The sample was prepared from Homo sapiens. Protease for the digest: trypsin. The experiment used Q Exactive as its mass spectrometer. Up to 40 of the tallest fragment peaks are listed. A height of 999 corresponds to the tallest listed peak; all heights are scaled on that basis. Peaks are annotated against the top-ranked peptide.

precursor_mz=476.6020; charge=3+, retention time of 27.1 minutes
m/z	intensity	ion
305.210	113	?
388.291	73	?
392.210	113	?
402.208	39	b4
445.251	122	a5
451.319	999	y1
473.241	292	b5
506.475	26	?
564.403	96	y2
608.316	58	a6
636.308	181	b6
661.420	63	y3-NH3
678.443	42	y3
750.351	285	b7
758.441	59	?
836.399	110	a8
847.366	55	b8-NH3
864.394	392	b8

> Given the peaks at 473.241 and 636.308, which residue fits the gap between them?
Observed 163.067, residue mass 163.063, matched to tyrosine (Y).

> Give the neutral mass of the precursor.
1426.784 Da, calculated as (m/z − 1.00728) × 3.

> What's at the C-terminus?
K, that is, lysine.

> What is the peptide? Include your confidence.
SRASAYNNLK[+304.2071]
Confidence: very strong

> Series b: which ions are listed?
b4, b5, b6, b7 and b8.